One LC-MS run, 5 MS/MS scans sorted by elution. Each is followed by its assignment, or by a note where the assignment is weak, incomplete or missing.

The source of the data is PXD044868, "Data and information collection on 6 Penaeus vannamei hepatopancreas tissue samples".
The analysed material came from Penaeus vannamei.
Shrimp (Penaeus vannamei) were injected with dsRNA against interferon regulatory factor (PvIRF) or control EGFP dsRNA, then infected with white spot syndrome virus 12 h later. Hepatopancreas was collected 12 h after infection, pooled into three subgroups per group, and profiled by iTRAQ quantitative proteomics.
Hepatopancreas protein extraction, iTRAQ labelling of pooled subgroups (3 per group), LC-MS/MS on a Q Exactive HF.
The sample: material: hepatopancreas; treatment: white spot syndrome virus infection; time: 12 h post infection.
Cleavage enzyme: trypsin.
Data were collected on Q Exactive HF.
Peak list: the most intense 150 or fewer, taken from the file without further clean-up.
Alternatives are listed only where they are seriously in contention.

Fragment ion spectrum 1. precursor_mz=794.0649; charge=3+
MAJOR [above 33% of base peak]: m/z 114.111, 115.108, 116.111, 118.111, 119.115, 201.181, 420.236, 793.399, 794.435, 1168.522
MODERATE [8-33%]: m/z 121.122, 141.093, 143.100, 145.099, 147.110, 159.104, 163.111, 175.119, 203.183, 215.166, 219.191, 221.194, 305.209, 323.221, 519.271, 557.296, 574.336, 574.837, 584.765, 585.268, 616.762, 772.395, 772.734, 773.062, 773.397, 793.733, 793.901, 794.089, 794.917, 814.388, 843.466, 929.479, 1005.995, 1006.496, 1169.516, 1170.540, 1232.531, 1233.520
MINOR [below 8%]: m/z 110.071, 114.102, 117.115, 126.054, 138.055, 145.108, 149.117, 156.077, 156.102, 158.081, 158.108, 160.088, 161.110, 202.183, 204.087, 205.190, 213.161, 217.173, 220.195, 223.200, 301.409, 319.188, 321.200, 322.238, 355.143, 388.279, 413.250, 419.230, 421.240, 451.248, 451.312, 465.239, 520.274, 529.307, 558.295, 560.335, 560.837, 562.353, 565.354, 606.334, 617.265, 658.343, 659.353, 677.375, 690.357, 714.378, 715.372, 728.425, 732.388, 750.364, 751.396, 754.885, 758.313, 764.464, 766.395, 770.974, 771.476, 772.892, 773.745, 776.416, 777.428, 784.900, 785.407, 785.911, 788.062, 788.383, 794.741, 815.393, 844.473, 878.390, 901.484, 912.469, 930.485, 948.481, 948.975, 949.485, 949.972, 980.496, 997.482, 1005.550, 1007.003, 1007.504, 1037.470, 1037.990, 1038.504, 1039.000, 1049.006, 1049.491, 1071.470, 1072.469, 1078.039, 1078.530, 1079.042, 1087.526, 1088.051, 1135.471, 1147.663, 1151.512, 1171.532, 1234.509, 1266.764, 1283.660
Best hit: [iTRAQ8plex]-DHTGK[iTRAQ8plex]PPC[Carbamidomethyl]PM[Oxidation]DC[Carbamidomethyl]AIR selected as M+1
Assignment confidence: 0.80
Alternative assignments: [iTRAQ8plex]-DHTGK[iTRAQ8plex]PPC[Carbamidomethyl]P[Oxidation]MDC[Carbamidomethyl]AIR selected as M+1 (0.15)
The fragments leave the site open.
Organism: Penaeus vannamei
Annotated peaks (top candidate): imm H 110.07; reporter 114.10; reporter 114.11; reporter 115.11; reporter 116.11; reporter 117.12; reporter 118.11; reporter 119.12; reporter 121.12; y1+ 175.12; int(PPC[Carbamidomethyl]) 355.14; b1+ 420.24; b1+ 13C 421.24; y4+ 519.27; y4+ 13C 520.27; a2+ 529.31; b2+ 557.30; b2+ 13C 558.30; b5++ 574.34; b5++ 13C 574.84; y10-CH4SO++ 584.77; y10-CH4SO++ 13C 585.27; y10++ 616.76; y10++ 13C 617.27; b3+ 658.34; b4+ 715.37; b8++ 751.40; precursor-CH4SO+++ 772.40; precursor-CH4SO+++ 13C 772.73; precursor-CH4SO+++ 13C2 773.06; precursor-CH4SO+++ 13C3 773.40; precursor-NH3+++ 788.06; precursor+++ 793.73; y7-CH4SO+ 814.39; y7-CH4SO+ 13C 815.39; y7+ 878.39; y14-CH4SO++ 948.48; y14-CH4SO++ 13C 948.98; y14-CH4SO++ 13C2 949.49; y14++ 980.50; b13-H2O++ 1037.47; b13-NH3++ 1037.99; y9-CH4SO+ 1071.47; y9-CH4SO+ 13C 1072.47; y9+ 1135.47; b5+ 1147.66; y10-CH4SO+ 1168.52; y10-CH4SO+ 13C 1169.52; y10+ 1232.53

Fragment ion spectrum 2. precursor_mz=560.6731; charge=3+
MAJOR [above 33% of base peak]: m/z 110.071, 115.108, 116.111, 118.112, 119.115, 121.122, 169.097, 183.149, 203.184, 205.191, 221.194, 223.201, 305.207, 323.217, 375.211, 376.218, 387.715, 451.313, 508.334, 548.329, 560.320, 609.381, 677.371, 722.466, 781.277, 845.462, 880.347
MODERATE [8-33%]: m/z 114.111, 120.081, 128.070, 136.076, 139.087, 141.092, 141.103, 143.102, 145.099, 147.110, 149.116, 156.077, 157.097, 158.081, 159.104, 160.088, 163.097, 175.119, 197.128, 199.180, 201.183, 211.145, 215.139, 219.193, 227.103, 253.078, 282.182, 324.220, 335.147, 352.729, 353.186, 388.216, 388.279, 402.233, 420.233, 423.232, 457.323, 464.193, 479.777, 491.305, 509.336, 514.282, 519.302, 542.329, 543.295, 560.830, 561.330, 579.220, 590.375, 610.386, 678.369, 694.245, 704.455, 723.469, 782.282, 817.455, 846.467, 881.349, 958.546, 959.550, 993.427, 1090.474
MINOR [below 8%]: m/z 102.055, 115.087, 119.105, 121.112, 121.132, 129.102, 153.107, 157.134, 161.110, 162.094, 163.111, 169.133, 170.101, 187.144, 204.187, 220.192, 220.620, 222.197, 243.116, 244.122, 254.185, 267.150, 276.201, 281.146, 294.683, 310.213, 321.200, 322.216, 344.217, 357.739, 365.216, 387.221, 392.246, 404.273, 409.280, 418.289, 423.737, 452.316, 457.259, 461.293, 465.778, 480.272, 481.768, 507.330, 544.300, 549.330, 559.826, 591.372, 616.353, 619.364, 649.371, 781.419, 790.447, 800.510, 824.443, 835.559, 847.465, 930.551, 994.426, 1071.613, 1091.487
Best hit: K[iTRAQ8plex]DEPAILTGK[iTRAQ8plex]
Assignment confidence: 0.95
Modified residues: an iTRAQ 8-plex tag on K1 and an iTRAQ 8-plex tag on K10
Molecular formula: C61[13C]14H130N18[15N]2O22
Precursor error: -6.2 ppm
Intensity explained: 42%
Organism: Penaeus vannamei
Annotated peaks: imm E 102.06; reporter 114.11; reporter 115.11; reporter 116.11; reporter 118.11; reporter 119.11; reporter 119.12; reporter 121.11; reporter 121.12; tag ion 305.21; y4-H2O++ 352.73; b4++ 387.72; b4++ 13C 388.22; y5-H2O++ 409.28; b5++ 423.23; b5++ 13C 423.74; y1+ 451.31; y1+ 13C 452.32; b6++ 479.78; y2-NH3+ 491.31; y2+ 508.33; y2+ 13C 509.34; b2+ 548.33; b2+ 13C 549.33; y3-H2O+ 591.37; y3+ 609.38; y3+ 13C 610.39; a3+ 649.37; b3+ 677.37; b3+ 13C 678.37; y4-H2O+ 704.46; y4+ 722.47; y4+ 13C 723.47; y5+ 835.56; b5+ 845.46; b5+ 13C 846.47; b5+ 13C2 847.47; a6+ 930.55; b6+ 958.55; b6+ 13C 959.55; b7+ 1071.61

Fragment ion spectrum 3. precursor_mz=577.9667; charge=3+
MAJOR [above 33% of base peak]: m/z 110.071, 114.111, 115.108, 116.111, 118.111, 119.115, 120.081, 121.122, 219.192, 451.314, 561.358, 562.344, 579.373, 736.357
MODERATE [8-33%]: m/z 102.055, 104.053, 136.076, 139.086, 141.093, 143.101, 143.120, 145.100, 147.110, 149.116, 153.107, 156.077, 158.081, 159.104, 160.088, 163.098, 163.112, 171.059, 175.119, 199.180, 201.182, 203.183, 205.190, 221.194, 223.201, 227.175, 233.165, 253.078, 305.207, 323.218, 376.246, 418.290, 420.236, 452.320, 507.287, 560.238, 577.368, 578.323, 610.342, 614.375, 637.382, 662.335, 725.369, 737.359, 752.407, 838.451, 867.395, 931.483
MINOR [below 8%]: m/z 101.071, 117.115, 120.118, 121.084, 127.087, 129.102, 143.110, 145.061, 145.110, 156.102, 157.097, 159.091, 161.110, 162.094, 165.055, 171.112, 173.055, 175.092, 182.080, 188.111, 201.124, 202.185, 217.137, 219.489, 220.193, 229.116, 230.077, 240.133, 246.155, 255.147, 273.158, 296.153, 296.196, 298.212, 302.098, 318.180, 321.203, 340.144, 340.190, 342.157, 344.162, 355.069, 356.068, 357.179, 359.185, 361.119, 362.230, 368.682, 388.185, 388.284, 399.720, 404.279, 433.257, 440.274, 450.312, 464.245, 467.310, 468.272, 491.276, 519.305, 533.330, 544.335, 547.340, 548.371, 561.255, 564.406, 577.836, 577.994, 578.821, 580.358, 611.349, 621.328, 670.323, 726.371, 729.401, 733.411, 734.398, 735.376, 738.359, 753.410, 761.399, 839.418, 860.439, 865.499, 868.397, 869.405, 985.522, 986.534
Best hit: [iTRAQ8plex]-AMNDMLN[Deamidated]GEK[iTRAQ8plex]
Assignment confidence: 0.90
Modified residues: an iTRAQ 8-plex tag on the N-terminus, deamidation on N7 and an iTRAQ 8-plex tag on K10
Molecular formula: C58[13C]14H122N18[15N]2O24S2
Precursor error: -0.6 ppm
Intensity explained: 39%
Organism: Penaeus vannamei
Annotated peaks: imm E 102.06; imm M 104.05; reporter 114.11; reporter 115.11; reporter 116.11; reporter 117.12; reporter 118.11; reporter 119.12; reporter 120.12; reporter 121.12; int(N[Deamidated]GE) 302.10; int(MND) 361.12; b1+ 376.25; y5++ 433.26; y1+ 451.31; y1+ 13C 452.32; b2+ 507.29; y2-H2O+ 562.34; y2+ 580.36; b3+ 621.33; y3+ 637.38; y9-NH3++ 670.32; y4-H2O+ 734.40; y4-NH3+ 735.38; b4+ 736.36; b4+ 13C 737.36; b4+ 13C2 738.36; y4+ 752.41; y4+ 13C 753.41; y5+ 865.50; b5+ 867.40; b5+ 13C 868.40; b5+ 13C2 869.41

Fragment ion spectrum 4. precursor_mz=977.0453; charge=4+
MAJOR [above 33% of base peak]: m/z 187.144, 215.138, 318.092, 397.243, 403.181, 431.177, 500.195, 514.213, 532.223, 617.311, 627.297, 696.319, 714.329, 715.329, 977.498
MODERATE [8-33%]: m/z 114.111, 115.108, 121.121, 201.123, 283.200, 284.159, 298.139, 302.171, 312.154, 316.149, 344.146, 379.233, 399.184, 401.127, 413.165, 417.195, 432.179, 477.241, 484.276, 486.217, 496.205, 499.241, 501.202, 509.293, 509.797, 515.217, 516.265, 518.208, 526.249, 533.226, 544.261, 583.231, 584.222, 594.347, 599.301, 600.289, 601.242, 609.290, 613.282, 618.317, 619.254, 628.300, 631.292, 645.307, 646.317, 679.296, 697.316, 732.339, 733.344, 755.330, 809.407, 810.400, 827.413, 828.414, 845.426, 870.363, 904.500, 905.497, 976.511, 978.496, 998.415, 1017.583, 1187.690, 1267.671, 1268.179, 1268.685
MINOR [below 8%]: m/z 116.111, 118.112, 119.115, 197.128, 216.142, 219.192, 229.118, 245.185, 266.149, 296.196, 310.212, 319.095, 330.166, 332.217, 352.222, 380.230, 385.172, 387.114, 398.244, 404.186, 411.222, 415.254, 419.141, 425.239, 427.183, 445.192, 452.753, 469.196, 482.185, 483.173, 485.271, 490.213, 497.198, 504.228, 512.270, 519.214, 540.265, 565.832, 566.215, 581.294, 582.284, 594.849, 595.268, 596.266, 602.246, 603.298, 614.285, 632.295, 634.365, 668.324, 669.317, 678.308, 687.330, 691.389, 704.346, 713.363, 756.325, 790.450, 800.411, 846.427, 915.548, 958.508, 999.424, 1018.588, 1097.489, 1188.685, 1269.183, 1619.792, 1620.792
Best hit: [iTRAQ8plex]-TVEGVNIIGLAPAISNK[iTRAQ8plex]PGAVVVVGAN[Deamidated]YDSNTR
Assignment confidence: 0.90
Modified residues: an iTRAQ 8-plex tag on the N-terminus, an iTRAQ 8-plex tag on K17 and deamidation on N27
Molecular formula: C158[13C]14H286N46[15N]2O54
Precursor error: +0.0 ppm
Intensity explained: 11%
Organism: Penaeus vannamei
Annotated peaks: reporter 114.11; reporter 115.11; reporter 116.11; reporter 118.11; reporter 119.12; reporter 121.12; y4+ 477.24; b3+ 634.37; b4+ 691.39; y6+ 755.33; b5+ 790.45; y16++ 810.40; y7+ 870.36; b6+ 904.50; b6+ 13C 905.50; y9+ 998.42; y9+ 13C 999.42; b7+ 1017.58; b7+ 13C 1018.59; y10+ 1097.49; b9+ 1187.69; b9+ 13C 1188.69; y22++ 1267.67; y22++ 13C 1268.18; y22++ 13C2 1268.69; y22++ 13C3 1269.18; y16+ 1619.79; y16+ 13C 1620.79

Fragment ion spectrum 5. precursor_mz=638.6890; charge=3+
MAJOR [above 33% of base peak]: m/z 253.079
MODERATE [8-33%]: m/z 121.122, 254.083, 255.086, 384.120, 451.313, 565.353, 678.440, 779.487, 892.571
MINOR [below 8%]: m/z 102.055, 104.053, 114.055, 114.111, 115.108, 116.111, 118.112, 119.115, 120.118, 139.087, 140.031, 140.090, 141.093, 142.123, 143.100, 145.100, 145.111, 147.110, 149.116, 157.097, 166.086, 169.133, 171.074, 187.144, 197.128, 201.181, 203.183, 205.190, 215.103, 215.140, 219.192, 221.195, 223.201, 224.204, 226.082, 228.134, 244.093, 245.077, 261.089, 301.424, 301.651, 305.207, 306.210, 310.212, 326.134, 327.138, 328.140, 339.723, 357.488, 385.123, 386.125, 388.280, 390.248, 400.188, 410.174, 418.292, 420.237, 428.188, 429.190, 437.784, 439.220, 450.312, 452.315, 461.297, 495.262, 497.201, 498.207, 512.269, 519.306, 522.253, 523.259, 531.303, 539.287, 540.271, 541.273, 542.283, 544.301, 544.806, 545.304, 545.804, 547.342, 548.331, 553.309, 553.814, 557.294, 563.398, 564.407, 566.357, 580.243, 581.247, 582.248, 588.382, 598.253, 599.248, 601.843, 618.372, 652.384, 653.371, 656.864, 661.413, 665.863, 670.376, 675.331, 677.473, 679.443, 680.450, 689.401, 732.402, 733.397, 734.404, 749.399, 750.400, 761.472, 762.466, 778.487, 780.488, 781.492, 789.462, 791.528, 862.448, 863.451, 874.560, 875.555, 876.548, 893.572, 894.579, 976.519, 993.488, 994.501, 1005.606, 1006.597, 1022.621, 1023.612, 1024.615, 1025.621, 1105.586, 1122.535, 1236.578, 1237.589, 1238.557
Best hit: [iTRAQ8plex]-DVVDEMENLLK[iTRAQ8plex] selected as M+1
Assignment confidence: 0.90
Modified residues: an iTRAQ 8-plex tag on the N-terminus and an iTRAQ 8-plex tag on K11
Molecular formula: C69[13C]14H141N19[15N]2O27S
Intensity explained: 16%
Organism: Penaeus vannamei
Annotated peaks: imm E 102.06; imm M 104.05; reporter 114.11; reporter 115.11; reporter 116.11; reporter 118.11; reporter 119.12; reporter 120.12; reporter 121.12; b1+ 420.24; y1+ 451.31; y1+ 13C 452.32; b2+ 519.31; y2+ 564.41; b3+ 618.37; y3+ 677.47; b4+ 733.40; b4+ 13C 734.40; y4+ 791.53; b5+ 862.45; b5+ 13C 863.45; b6+ 993.49; b7+ 1122.54; b8+ 1236.58; b8+ 13C 1237.59